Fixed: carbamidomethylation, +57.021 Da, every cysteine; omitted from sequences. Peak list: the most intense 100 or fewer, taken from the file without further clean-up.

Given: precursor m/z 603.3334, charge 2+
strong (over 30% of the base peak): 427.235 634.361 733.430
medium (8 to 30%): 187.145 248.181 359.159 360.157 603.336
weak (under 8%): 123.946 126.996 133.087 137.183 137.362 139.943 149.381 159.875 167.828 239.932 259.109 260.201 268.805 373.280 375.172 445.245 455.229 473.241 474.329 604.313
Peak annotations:
259.109,b2
260.201,y2
360.157,b3
373.280,y3
375.172,CTL internal
445.245,a4
455.229,b4-H2O
473.241,b4
474.329,y4
603.336,parent++
634.361,y5
733.430,y6
Likeliest peptide: (pyro)-QFTIVCTLLK
Probability: 0.99
Modifications: cyclisation to pyroglutamate on the N-terminus
Formula: C56H92N12O15S
Calculated monoisotopic mass: 1204.6526 Da
Measured neutral mass: 1204.652 Da

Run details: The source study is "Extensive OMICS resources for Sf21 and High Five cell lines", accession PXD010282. Organisms in this study: Spodoptera frugiperda and Trichoplusia ni. Sample details: strain: High Five; material: cells; extract: tryptic peptides, high pH reversed-phase prefractionated; method: MaxQuant Andromeda peak list, HCD FTMS. Proteins were proteolysed with trypsin. Peaks come from MaxQuant's processed lists, in which most multiply charged fragments are given as 1+.